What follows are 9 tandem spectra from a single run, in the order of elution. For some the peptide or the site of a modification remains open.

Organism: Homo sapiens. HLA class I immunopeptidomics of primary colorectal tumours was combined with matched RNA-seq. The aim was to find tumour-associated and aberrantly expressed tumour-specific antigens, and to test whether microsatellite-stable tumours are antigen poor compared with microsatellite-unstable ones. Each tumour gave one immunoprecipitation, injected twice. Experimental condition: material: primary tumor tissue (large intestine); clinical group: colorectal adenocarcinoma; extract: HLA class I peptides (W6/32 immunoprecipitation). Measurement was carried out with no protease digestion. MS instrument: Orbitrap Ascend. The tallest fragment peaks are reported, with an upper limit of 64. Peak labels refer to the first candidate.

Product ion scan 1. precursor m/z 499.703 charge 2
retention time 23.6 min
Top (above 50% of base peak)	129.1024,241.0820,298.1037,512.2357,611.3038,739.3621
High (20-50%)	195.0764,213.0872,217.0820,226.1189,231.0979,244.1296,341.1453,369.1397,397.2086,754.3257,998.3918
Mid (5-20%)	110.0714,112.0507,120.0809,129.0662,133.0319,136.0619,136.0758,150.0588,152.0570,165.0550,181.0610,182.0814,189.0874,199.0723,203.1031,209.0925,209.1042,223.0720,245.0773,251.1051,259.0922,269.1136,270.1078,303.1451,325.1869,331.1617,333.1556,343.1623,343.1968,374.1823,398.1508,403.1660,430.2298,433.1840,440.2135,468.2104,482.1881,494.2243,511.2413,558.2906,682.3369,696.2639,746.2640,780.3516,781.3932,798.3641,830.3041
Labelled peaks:
303.1451	y2 +HF
374.1823	y3 +A
511.2413	y4 +H
754.3257	y6 +NE
245.0773	b2 +DE
696.2639	b6
433.1840	y7-18^2
217.0820	a2
998.3918	precursor
110.0714	imm. H
120.0809	imm. F
Best match: DENEHAHF
How sure: high, 90%
Further peaks fit a co-eluting peptide: EEGAVDKSY, 2+, precursor 499.23. Ions: y1 182.0814, b2 259.0922, y2 269.1136, y3 397.2086, y4 512.2357, y5 611.3038, y6 682.3369, y7 739.3621

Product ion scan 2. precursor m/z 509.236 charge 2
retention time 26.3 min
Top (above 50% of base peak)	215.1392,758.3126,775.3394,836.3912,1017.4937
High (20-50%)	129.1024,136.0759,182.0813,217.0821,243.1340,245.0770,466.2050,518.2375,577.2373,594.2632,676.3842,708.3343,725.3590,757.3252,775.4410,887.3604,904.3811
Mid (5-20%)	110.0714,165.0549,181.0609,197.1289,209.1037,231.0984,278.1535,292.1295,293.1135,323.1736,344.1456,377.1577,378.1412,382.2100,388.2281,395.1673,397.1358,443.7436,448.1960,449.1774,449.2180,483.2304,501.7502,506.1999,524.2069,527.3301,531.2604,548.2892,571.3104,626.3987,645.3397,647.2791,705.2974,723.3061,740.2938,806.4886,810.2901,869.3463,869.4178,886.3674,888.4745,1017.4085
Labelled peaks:
182.0813	y1 +Y
518.2375	y4 +HAQ
647.2791	y5 +E
775.3394	y6 +Q
904.3811	y7 +E
243.1340	b2 +LE
708.3343	b6
836.3912	b7 +Q
292.1295	y2-18
293.1135	y2-17
757.3252	y6-18
758.3126	y6-17
886.3674	y7-18
887.3604	y7-17
215.1392	a2
209.1037	HA internal
377.1577	QEH-18 internal
395.1673	QEH internal
466.2050	QEHA internal
524.2069	EQEH internal
110.0714	imm. H
136.0759	imm. Y
Best match: LEQEHAQY
How sure: very high, 99%

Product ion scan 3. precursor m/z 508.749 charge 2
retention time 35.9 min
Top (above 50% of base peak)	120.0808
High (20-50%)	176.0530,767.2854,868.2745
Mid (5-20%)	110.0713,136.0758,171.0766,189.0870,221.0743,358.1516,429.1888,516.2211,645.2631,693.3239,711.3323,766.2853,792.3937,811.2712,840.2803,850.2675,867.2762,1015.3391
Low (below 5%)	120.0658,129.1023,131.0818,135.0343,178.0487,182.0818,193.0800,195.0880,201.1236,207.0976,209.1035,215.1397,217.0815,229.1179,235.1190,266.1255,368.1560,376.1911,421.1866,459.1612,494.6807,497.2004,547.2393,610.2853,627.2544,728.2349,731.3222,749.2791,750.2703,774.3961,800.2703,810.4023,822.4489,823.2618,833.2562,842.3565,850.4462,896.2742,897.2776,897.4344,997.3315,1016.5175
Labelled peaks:
120.0658	y1 +T
207.0976	y2 +S
368.1560	b3 +TEH
497.2004	b4 +E
610.2853	b5 +L
711.3323	b6 +T
810.4023	b7 +V
897.4344	b8 +S
189.0870	y2-18
693.3239	b6-18
792.3937	b7-18
110.0713	imm. H
Best match: TEHELTVST
How sure: high, 90%

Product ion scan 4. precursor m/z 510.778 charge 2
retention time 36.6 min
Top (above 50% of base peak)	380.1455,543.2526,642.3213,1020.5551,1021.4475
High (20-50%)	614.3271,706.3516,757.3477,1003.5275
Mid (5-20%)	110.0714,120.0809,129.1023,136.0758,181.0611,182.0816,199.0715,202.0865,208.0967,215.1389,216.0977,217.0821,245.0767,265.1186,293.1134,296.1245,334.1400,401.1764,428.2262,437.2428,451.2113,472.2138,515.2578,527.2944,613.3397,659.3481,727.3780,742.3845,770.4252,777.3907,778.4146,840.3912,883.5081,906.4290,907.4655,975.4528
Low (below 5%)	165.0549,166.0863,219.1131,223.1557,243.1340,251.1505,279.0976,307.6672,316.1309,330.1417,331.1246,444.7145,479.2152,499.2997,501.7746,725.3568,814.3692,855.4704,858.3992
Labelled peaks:
166.0863	y1 +F
778.4146	y6
907.4655	y7 +E
243.1340	b2 +LE
613.3397	b5 +DRV
727.3780	b6 +N
855.4704	b7 +K
215.1389	a2
501.7746	precursor-18^2
1020.5551	precursor
120.0809	imm. F
Best match: LEDRVNKF
How sure: moderate, 80%
Other candidates: IEQRNTLF, very low, 5%; something else, very low, 15%
Another sequence also explains some of the peaks.

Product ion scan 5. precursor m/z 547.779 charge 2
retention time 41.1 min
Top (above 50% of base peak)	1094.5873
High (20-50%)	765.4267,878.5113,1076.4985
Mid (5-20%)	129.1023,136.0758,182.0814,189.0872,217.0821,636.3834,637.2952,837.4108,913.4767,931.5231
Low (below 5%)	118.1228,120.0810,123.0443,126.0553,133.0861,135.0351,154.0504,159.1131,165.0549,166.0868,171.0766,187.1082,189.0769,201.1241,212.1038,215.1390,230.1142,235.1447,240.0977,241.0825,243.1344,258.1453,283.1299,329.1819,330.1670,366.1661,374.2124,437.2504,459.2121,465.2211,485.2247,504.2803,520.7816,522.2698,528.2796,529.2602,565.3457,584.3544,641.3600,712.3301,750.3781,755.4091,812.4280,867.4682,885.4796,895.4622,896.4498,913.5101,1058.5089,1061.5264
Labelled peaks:
182.0814	y1 +Y
283.1299	y2 +T
243.1344	b2 +IE
528.2796	b4 +RE
641.3600	b5 +L
755.4091	b6 +N
812.4280	b7 +G
913.4767	b8 +T
895.4622	b8-18
896.4498	b8-17
215.1390	a2
885.4796	a8
136.0758	imm. Y
Best match: IERELNGTY
How sure: high, 90%
Further peaks fit a co-eluting peptide: SEIEAKVRY, 2+, precursor 547.80. Ions: b2 217.0821, b3 330.1670, y3 437.2504, b4 459.2121, y4 565.3457, y5 636.3834, y6 765.4267, y7 878.5113, b8 913.5101

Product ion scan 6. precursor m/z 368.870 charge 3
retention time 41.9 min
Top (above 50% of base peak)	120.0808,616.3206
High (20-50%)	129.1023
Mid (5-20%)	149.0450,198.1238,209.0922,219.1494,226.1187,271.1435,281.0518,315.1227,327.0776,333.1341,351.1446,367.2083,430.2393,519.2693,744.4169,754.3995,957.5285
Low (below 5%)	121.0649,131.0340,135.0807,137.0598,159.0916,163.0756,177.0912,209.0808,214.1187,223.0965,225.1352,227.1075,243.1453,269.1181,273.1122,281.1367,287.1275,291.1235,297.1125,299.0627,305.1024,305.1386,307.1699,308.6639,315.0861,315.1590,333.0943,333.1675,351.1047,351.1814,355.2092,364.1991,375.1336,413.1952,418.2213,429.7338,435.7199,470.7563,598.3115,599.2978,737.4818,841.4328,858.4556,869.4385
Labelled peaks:
418.2213	y3 +RGW
519.2693	y4 +T
616.3206	y5 +P
308.6639	y5^2
744.4169	y6 +K
858.4556	y7 +N
429.7338	y7^2
957.5285	y8 +V
598.3115	y5-18
599.2978	y5-17
364.1991	y6-17^2
841.4328	y7-17
470.7563	y8-17^2
219.1494	a2
214.1187	VN internal
243.1453	NK internal
355.2092	PTR internal
120.0808	imm. F
159.0916	imm. W
Best match: FVNKPTRGW
How sure: very high, 99%

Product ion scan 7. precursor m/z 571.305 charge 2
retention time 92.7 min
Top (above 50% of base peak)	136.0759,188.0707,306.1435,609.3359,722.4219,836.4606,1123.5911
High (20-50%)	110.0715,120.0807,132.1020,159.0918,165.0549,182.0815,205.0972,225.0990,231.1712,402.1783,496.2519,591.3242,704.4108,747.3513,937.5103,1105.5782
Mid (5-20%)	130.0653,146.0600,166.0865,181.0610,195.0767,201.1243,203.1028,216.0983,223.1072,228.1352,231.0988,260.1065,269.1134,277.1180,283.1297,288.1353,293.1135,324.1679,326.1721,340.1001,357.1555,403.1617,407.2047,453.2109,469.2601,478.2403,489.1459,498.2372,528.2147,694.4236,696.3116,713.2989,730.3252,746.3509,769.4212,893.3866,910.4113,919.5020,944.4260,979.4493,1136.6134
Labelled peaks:
205.0972	y1 +W
306.1435	y2 +T
225.0990	b2 +HS
324.1679	b3 +V
496.2519	b5 +TA
609.3359	b6 +L
722.4219	b7 +L
836.4606	b8 +N
937.5103	b9 +T
469.2601	b9^2
288.1353	y2-18
402.1783	y3-18
403.1617	y3-17
407.2047	b4-18
478.2403	b5-18
591.3242	b6-18
704.4108	b7-18
919.5020	b9-18
694.4236	a7
201.1243	VT internal
216.0983	NT internal
228.1352	LN internal
110.0715	imm. H
159.0918	imm. W
Best match: HSVTALLNTW
How sure: very high, 99%

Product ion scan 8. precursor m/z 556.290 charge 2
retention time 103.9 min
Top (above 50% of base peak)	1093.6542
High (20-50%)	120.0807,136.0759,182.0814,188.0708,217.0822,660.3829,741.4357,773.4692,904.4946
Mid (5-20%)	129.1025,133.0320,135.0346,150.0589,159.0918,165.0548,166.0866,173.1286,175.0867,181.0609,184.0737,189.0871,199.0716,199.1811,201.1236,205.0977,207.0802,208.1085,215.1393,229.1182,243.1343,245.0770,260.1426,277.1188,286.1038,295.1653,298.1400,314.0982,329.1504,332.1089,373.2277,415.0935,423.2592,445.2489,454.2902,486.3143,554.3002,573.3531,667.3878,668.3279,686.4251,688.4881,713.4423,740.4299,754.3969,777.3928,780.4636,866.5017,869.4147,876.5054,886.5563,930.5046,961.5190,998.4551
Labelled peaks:
182.0814	y1 +Y
295.1653	y2 +L
423.2592	y3 +K
554.3002	y4 +M
667.3878	y5 +L
780.4636	y6 +L
245.0770	b2 +DE
332.1089	b3 +S
930.5046	b8
314.0982	b3-18
217.0822	a2
136.0759	imm. Y
Best match: DESLLMKLY
How sure: very high, 99%

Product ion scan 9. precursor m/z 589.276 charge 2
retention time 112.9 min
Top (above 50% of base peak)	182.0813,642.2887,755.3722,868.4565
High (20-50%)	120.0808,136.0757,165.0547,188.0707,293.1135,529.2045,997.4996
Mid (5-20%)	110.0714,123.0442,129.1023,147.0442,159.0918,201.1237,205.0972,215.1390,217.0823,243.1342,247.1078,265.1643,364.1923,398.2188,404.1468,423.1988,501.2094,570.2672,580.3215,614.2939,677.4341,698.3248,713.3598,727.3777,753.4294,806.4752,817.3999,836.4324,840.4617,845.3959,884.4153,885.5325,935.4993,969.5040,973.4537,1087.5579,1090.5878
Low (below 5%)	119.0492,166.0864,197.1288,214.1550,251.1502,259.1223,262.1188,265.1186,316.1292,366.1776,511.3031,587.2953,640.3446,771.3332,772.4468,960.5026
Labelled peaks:
205.0972	y1 +W
366.1776	b3 +DIH
423.1988	b4 +G
570.2672	b5 +F
698.3248	b6 +Q
845.3959	b7 +F
973.4537	b8 +Q
316.1292	y2-17
201.1237	a2
817.3999	a7
110.0714	imm. H
120.0808	imm. F
159.0918	imm. W
Best match: DIHGFQFQW
How sure: high, 90%
Further peaks fit a co-eluting peptide: DEFHLILEY, 2+, precursor 589.79. Ions: y1 182.0813, b4 529.2045, b5 642.2887, b6 755.3722, b7 868.4565, b8 997.4996